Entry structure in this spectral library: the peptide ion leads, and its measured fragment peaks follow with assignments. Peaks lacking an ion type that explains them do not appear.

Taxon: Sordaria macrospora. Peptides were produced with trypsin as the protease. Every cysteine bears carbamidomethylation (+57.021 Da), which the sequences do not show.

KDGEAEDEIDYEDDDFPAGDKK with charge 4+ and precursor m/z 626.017
217.0807=0.06[int ED-CO] 226.1199=0.03[b2-H2O] 227.0662=0.06[int ED-H2O]
229.1178=0.04[int ID] 244.1292=0.07[b2] 245.0755=0.18[int ED]
251.1022=0.54[int DY-CO] 265.1193=0.09[int YE-CO] 275.2061=0.20[y2]
279.0970=0.15[int DY] 293.1121=0.07[int YE] 301.1498=0.02[b3]
341.1458=0.16[int PAGD] 346.0880=0.08[int DDD] 408.1386=0.08[int DYE]
412.1824=0.03[b4-H2O] 430.1940=0.04[b4] 447.2565=0.09[y4]
469.2382=0.08[int PAGDK] 475.1281=0.06[int EDDD] 483.2183=0.03[b5-H2O]
501.2313=0.13[b5] 518.2930=0.06[y5] 554.2521=0.02[y10++]
597.3341=0.08[y6-H2O] 612.2590=0.05[b6-H2O] 615.3466=0.77[y6]
618.7679=0.07[y11++] 630.2700=0.23[b6] 700.2955=0.04[y12++]
727.2888=0.08[b7-H2O] 745.2964=0.46[b7] 762.4161=0.33[y7]
814.3676=0.05[y14++] 856.3218=0.10[b8-H2O] 874.3402=1.00[b8]
877.4343=0.15[y8] 987.4282=0.02[b9] 992.4536=0.19[y9]
1089.4779=0.04[y10-H2O] 1102.4502=0.09[b10] 1107.4899=0.45[y10]
1218.5251=0.11[y11-H2O] 1236.5396=0.24[y11] 1514.6180=0.30[y13]
Match confidence: 0.99

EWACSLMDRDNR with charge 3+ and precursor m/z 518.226
112.0870=0.03[imm R-NH3] 133.0433=0.13[imm C(cam)] 159.0919=0.15[imm W]
173.1288=0.07[int SL-CO] 175.1196=0.13[y1] 201.1241=0.04[int SL]
204.0806=0.05[int AC-CO] 232.0751=0.06[int AC] 272.1359=0.16[y2-NH3]
280.6484=0.07[y4++] 288.1345=0.15[a2] 289.1624=1.00[y2]
298.1189=0.32[b2-H2O] 369.1554=0.09[b3-H2O] 386.1823=0.03[y3-H2O]
460.2247=0.06[y7++] 560.2871=0.06[y4] 575.2451=0.09[b9++]
583.7551=0.38[y9++] 610.7648=0.04[y10-NH3++] 619.2750=0.58[y10++]
658.2908=0.16[y5-NH3] 712.3105=0.03[y11++] 789.3353=0.13[y6-NH3]
806.3610=0.19[y6] 878.3486=0.25[b7] 989.4432=0.06[y8-NH3]
1006.4751=0.49[y8]
Match confidence: 0.99